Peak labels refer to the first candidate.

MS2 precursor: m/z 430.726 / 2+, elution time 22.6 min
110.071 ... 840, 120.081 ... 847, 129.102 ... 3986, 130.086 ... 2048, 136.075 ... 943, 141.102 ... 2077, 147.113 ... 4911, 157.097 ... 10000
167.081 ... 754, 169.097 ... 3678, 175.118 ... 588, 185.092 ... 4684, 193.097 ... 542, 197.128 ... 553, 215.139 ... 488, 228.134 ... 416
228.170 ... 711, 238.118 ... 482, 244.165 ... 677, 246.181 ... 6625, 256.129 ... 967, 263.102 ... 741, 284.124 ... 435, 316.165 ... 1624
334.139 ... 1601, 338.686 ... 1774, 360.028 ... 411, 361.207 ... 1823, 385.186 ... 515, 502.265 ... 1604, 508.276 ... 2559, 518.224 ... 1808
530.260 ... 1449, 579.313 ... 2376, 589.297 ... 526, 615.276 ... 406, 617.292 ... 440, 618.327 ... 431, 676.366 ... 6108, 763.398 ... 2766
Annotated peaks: 147.113: y1 +K, 246.181: y2 +V, 361.207: y3 +D, 508.276: y4 +F, 579.313: y5 +A, 676.366: y6 +P, 338.686: y6^2, 763.398: y7 +S, 185.092: b2 +PS, 615.276: b6, 129.102: y1-H2O, 130.086: y1-NH3, 228.170: y2-H2O, 167.081: b2-H2O, 157.097: a2, 141.102: internal PA-CO, 169.097: internal PA, 238.118: internal SPA-H2O, 256.129: internal SPA, 263.102: internal FD, 316.165: internal PAF, 334.139: internal AFD, 530.260: internal PAFDV, 120.081: immonium F
ID: PSPAFDVK
Confidence: 0.99
Molecular formula: C40H61N9O12 | Intensity explained: 85% | Organism: Homo sapiens | Order not shown by the fragments: none

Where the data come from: The sample was prepared from Homo sapiens. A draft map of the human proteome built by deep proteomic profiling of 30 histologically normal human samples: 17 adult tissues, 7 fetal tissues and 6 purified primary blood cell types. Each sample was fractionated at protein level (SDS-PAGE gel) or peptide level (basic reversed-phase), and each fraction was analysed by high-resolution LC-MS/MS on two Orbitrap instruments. Recorded for this sample: clinical group: histologically normal; time: adult; material: liver; extract: basic reversed-phase peptide fractionation; method: basic reversed-phase fractionation, LTQ Orbitrap Velos; fraction: 14. Protease for the digest: trypsin. Fragmentation used: HCD.